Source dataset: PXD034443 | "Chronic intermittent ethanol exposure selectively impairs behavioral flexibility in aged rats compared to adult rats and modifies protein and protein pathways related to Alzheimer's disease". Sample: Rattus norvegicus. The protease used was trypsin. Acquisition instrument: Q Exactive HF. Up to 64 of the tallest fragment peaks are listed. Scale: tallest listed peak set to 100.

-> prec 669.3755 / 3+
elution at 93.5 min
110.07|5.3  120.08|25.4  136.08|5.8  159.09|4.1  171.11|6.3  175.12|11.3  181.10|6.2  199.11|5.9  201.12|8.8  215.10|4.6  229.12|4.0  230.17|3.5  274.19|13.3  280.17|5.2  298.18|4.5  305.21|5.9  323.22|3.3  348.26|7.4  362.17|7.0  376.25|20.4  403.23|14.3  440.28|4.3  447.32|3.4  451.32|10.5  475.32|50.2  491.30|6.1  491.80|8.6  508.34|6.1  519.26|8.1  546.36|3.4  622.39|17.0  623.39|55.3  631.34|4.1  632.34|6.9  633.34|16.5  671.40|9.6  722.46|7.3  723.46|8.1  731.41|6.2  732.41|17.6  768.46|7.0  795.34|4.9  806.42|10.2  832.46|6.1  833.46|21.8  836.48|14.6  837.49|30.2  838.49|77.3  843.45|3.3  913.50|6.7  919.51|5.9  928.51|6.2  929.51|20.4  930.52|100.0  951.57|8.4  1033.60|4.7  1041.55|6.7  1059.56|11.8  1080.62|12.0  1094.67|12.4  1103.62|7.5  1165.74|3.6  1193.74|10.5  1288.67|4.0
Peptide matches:
  [TMTpro]-AVFVDLEPTVIDEVR (prob. 0.99)
Mods: a TMTpro tag on the N-terminus; Molecular formula: C85[13C]7H149N19[15N]2O28; Explained intensity: 26%; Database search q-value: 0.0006; Observed mass: 2005.105 Da; Order not shown by the fragments: V4-D5, L6-E7, P8-V10, I11-D12
Fragment assignments:
immonium F	120.08
y1+	175.12
y2+	274.19
int PTV-H2O	280.17
int PTV	298.18
whole tag	305.21
a1+	348.26
int FVD	362.17
b1+	376.25
y3+	403.23
a2+	447.32
b2+	475.32
b3+	622.39
y5+	631.34
b5+	836.48
y8+	928.51